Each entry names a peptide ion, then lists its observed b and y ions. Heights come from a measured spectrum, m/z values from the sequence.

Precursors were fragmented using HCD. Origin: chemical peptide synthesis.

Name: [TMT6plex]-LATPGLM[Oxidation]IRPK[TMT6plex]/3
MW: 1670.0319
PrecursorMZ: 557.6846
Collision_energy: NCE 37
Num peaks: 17
237.168 7 y2^2+
315.218 4 y3^2+
343.254 32 b1
371.760 14 y4^2+
376.276 27 y1
414.291 20 b2
473.328 100 y2
515.339 49 b3
578.857 14 y8^2+
612.392 24 b4
629.381 6 y9^2+
664.900 10 y10^2+
669.413 43 b5
742.514 4 y4
782.497 30 b6
929.533 6 b7
1156.707 8 y8

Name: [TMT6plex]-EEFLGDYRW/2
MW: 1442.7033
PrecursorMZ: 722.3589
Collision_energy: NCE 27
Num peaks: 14
205.097 1 y1
359.213 3 b1
488.255 4 b2
524.262 76 y3
620.314 8 b8^2+
635.324 3 b3
696.310 2 y5
748.408 5 b4
805.429 2 b5
809.394 2 y6
920.456 100 b6
956.462 3 y7
1083.520 2 b7
1085.505 3 y8

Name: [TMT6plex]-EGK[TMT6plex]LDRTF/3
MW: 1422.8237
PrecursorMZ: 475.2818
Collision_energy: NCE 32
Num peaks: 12
166.086 20 y1
267.134 11 y2
359.213 10 b1
387.250 18 b3^2+
416.234 2 b2
423.235 36 y3
443.792 24 b4^2+
501.305 100 b5^2+
504.806 2 y6^2+
533.316 25 y7^2+
538.262 2 y4
651.346 4 y5

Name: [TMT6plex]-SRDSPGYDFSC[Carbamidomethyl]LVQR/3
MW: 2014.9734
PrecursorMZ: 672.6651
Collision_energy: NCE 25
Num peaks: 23
175.119 20 y1
294.669 49 b3^2+
303.178 6 y2
338.184 15 y5^2+
381.700 3 y6^2+
402.246 5 y3
415.222 4 b6^2+
496.754 9 b7^2+
515.330 6 y4
554.267 100 b8^2+
588.330 3 b3
627.801 12 b9^2+
671.316 10 y11^2+
675.362 10 y5
751.333 13 b11^2+
762.393 17 y6
807.875 18 b12^2+
857.409 24 b13^2+
909.461 41 y7
921.438 19 b14^2+
1024.488 8 y8
1341.626 6 y11
1428.658 11 y12

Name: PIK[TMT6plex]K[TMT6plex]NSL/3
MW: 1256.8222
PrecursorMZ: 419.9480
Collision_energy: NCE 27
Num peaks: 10
132.102 7 y1
211.144 11 b2
219.134 11 y2
284.705 44 b3^2+
463.334 66 b4^2+
520.355 25 b5^2+
524.350 100 y5^2+
563.871 9 b6^2+
580.892 32 y6^2+
690.435 23 y4

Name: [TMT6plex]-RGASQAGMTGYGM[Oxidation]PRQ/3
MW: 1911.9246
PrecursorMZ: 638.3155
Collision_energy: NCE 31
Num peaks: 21
147.076 10 y1
365.214 30 b5^2+
400.230 40 y3
400.732 40 b6^2+
429.243 90 b7^2+
463.213 20 y8^2+
494.763 100 b8^2+
545.287 90 b9^2+
573.798 60 b10^2+
604.287 50 y5
655.330 30 b11^2+
683.840 40 b12^2+
729.421 10 b5
757.358 40 b13^2+
767.350 20 y6
800.458 10 b6
824.372 50 y7
857.479 30 b7
925.420 40 y8
988.520 20 b8
1113.482 10 y10

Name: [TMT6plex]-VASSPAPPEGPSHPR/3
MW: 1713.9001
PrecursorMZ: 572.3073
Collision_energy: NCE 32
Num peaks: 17
175.119 1 y1
272.172 3 y2
325.672 2 y6^2+
329.239 3 b1
390.193 1 y7^2+
400.276 3 b2
438.720 20 y8^2+
487.246 100 y9^2+
574.340 25 b4
593.315 4 y5
650.337 11 y6
671.393 2 b5
742.430 63 b6
779.379 6 y7
876.432 37 y8
973.485 15 y9
1044.522 2 y10

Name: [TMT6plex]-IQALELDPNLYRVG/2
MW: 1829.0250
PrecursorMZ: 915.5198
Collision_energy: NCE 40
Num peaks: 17
331.209 3 y3
343.254 21 b1
471.313 24 b2
494.272 3 y4
542.350 18 b3
607.356 2 y5
655.434 12 b4
721.399 1 y6
784.477 16 b5
818.452 100 y7
897.561 4 b6
1012.588 19 b7
1046.563 1 y9
1223.683 1 b9
1288.690 1 y11
1359.727 1 y12
1487.785 1 y13

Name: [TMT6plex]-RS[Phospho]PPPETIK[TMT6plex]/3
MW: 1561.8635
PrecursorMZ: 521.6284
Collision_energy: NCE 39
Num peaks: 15
193.639 12 b1^2+
277.138 17 b2^2+
374.191 3 b4^2+
376.276 59 y1
386.271 15 b1
408.755 27 y5^2+
457.281 100 y6^2+
487.239 6 b6^2+
489.360 21 y2
505.808 38 y7^2+
590.407 44 y3
719.450 18 y4
816.503 48 y5
913.556 12 y6
1010.608 5 y7

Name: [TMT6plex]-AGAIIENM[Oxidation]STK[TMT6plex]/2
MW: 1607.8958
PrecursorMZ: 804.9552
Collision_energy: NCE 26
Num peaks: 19
301.207 46 b1
358.229 15 b2
376.276 46 y1
429.266 62 b3
477.323 23 y2
542.350 100 b4
564.355 31 y3
655.434 69 b5
711.391 23 y4
784.477 62 b6
825.434 38 y5
898.520 15 b7
954.476 38 y6
1045.555 8 b8
1067.560 46 y7
1180.645 15 y8
1233.635 8 b10
1251.682 15 y9
1308.703 23 y10